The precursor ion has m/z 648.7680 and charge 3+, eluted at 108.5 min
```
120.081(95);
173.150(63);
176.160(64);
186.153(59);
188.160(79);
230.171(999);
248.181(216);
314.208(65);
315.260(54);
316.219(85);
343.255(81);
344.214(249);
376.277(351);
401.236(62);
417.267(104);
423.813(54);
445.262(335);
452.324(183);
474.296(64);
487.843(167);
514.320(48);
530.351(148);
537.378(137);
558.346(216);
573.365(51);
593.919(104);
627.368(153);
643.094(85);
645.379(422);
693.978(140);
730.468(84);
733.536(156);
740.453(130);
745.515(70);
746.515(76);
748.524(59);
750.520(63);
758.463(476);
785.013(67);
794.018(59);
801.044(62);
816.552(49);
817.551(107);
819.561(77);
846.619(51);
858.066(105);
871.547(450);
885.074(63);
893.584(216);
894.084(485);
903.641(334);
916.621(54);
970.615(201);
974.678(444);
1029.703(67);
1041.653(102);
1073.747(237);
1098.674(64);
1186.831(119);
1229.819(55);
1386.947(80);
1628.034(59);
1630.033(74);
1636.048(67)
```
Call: (tmt)-NTISLLVAGLK(tmt)K(tmt) (confidence 0.99)
Chemical formula: C81[13C]12H165N18[15N]3O22
Intensity explained: 73%
Bonds covered: 11 of 11
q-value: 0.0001
Protein match: Cytoplasmic dynein 1 heavy chain 1 (Dync1h1, Q9JHU4)
Order not shown by the fragments: none
Identified fragments:
```
120.081(95) (?);
173.150(63) (?);
176.160(64) (?);
186.153(59) (?);
188.160(79) (?);
230.171(999) (intact tag);
248.181(216) (?);
314.208(65) (ISL internal);
315.260(54) (?);
316.219(85) (a1+);
343.255(81) (?);
344.214(249) (b1+);
376.277(351) (y1+);
401.236(62) (?);
417.267(104) (a2+);
423.813(54) (y3++);
445.262(335) (b2+);
452.324(183) (y4++);
474.296(64) (?);
487.843(167) (y5++);
514.320(48) (?);
530.351(148) (a3+);
537.378(137) (y6++);
558.346(216) (b3+);
573.365(51) (?);
593.919(104) (y7++);
627.368(153) (b4-H2O+);
643.094(85) (precursor-NH3+++);
645.379(422) (b4+);
693.978(140) (y9++);
730.468(84) (a5+);
733.536(156) (y2+);
740.453(130) (b5-H2O+);
745.515(70) (?);
746.515(76) (?);
748.524(59) (?);
750.520(63) (y10++);
758.463(476) (b5+);
785.013(67) (b11++);
794.018(59) (?);
801.044(62) (y11++);
816.552(49) (?);
817.551(107) (?);
819.561(77) (?);
846.619(51) (y3+);
858.066(105) (?);
871.547(450) (b6+);
885.074(63) (?);
893.584(216) (?);
894.084(485) (?);
903.641(334) (y4+);
916.621(54) (?);
970.615(201) (b7+);
974.678(444) (y5+);
1029.703(67) (?);
1041.653(102) (b8+);
1073.747(237) (y6+);
1098.674(64) (b9+);
1186.831(119) (y7+);
1229.819(55) (?);
1386.947(80) (y9+);
1628.034(59) (?);
1630.033(74) (?);
1636.048(67) (?)
```

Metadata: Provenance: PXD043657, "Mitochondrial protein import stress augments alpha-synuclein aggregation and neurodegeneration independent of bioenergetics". The sample was sourced from Mus musculus. For digestion, trypsin was used. These spectra were measured on Orbitrap Fusion Lumos.